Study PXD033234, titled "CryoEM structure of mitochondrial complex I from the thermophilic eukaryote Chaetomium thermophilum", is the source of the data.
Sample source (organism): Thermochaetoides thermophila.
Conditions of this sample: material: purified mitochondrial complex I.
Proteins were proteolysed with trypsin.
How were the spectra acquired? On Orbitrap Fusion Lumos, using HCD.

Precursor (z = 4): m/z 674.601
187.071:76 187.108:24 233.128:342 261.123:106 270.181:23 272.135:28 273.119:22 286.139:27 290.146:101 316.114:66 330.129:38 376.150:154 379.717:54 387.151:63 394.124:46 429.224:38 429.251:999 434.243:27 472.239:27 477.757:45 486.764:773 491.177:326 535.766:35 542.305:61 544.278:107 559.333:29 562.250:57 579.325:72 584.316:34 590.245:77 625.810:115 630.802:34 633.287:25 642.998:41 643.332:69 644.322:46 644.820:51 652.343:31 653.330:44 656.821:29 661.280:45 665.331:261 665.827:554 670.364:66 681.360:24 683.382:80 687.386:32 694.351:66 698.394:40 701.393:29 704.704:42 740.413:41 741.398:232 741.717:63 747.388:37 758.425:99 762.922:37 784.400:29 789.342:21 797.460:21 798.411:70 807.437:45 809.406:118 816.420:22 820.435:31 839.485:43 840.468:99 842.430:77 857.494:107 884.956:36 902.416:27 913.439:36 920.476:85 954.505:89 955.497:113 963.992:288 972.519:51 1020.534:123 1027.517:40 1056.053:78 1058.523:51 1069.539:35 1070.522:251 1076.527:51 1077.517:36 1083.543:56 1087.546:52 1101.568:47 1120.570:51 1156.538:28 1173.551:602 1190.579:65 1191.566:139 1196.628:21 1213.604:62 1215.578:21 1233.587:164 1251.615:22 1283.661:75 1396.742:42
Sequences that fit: {"AVVGEEALSAEDKLSLEFLDKFER": "confident, 99%"}
Modified residues: none; Calculated mass: 2694.3752 Da; Bonds covered: 18 of 23; Protein: Vacuolar proton pump subunit B (CTHT_0005300, G0RY39); Measured neutral mass: 2694.375 Da; Residues the ladder does not order: A1-V2, G4-E5, K21-R24
Interpreted peaks: 579.33 is y4, 694.35 is y5, 807.44 is y6, 954.51 is y7, 477.76 is y7++, 1083.54 is y8, 1196.63 is y9, 1283.66 is y10, 1396.74 is y11, 762.92 is y12++, 820.44 is y13++, 884.96 is y14++, 920.48 is y15++, 963.99 is y16++, 643.00 is y16+++, 1020.53 is y17++, 1056.05 is y18++, 1120.57 is y19++, 747.39 is y19+++, 1213.60 is y21++, 809.41 is y21+++, 842.43 is y22+++, 270.18 is b3, 798.41 is b16-NH3++, 643.33 is y16+++ isotope